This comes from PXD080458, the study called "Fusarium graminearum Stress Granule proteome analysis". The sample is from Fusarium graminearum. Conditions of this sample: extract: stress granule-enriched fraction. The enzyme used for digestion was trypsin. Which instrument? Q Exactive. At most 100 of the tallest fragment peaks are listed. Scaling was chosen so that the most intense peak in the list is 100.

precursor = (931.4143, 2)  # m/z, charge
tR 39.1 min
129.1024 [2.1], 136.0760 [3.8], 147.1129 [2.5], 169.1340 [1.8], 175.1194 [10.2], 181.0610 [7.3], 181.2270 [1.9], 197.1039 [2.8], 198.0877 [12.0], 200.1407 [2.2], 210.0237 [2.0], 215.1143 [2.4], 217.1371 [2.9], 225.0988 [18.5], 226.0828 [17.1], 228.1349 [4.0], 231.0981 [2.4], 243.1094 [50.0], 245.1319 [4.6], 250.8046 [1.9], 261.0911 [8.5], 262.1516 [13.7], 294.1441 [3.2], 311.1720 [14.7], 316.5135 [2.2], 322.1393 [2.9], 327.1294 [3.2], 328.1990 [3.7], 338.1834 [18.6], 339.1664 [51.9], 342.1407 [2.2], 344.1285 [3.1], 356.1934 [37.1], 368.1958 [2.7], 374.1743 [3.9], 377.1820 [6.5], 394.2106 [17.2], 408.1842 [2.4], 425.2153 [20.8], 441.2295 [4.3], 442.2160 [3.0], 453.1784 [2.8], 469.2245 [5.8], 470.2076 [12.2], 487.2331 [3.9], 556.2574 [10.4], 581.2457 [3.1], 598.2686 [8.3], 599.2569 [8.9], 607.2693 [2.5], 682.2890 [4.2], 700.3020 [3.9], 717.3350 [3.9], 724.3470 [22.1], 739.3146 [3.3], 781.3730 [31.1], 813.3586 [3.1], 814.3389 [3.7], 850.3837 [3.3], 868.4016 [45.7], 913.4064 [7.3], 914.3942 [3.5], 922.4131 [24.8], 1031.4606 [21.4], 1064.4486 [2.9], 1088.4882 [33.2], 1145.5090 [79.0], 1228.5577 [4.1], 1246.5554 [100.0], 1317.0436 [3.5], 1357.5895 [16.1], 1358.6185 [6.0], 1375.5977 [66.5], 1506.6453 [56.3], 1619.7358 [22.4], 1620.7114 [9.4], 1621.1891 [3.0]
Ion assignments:
175.1194  y(1)
262.1516  y(2)
425.2153  y(3)
556.2574  y(4)
724.3470  y(6)
781.3730  y(7)
868.4016  y(8)
1031.4606  y(9)
1088.4882  y(10)
1145.5090  y(11)
1246.5554  y(12)
1375.5977  y(13)
1506.6453  y(14)
1619.7358  y(15)
243.1094  b(2)
356.1934  b(3)
487.2331  b(4)
850.3837  y(8)-H2O
1357.5895  y(13)-H2O
225.0988  b(2)-H2O
226.0828  b(2)-NH3
338.1834  b(3)-H2O
339.1664  b(3)-NH3
469.2245  b(4)-H2O
470.2076  b(4)-NH3
598.2686  b(5)-H2O
599.2569  b(5)-NH3
700.3020  b(6)-NH3
813.3586  b(8)-H2O
814.3389  b(8)-NH3
215.1143  a(2)
328.1990  a(3)
922.4131  p-H2O(2+)
200.1407  int. NL-CO
217.1371  int. LM-CO
228.1349  int. NL
231.0981  int. ET
245.1319  int. LM
261.0911  int. ME
374.1743  int. LME
453.1784  int. AMYS
136.0760  imm. Y
Leading candidate: QNLMETGGYSGPAMYSR (almost certain, 99%)
PTMs: none
Calculated monoisotopic mass: 1860.8135 Da
Mass error: +0.3 ppm
Bond coverage: 14 of 16
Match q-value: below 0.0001
Neutral mass: 1860.814 Da
Residues whose order the peaks leave open: Q1-N2, P12-A13